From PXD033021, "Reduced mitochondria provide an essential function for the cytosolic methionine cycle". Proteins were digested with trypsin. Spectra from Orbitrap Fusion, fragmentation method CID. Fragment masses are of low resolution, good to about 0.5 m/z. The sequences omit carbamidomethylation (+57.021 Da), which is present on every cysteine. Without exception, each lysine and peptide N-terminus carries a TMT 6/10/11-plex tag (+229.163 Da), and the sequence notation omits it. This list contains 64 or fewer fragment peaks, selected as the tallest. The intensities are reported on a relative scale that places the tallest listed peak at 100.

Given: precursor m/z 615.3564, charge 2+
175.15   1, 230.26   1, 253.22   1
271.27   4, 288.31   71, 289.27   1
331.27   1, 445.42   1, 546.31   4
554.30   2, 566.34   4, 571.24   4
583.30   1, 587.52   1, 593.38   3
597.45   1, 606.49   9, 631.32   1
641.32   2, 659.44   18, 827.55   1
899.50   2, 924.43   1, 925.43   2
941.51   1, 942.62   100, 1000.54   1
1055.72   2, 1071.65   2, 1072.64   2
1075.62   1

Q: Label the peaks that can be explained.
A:
288.31: y2
571.24: y5
899.50: y8
546.31: b3
659.44: b4
827.55: b6
942.62: b7
271.27: y2-NH3
606.49: prec-H2O^2

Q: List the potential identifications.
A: TNTIPADLR
Match probability: 99%

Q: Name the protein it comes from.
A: Proteinase inhibitor I42 chagasin domain-containing protein (PAPYR_5231, A0ABQ8UJG0), residues 115 to 123.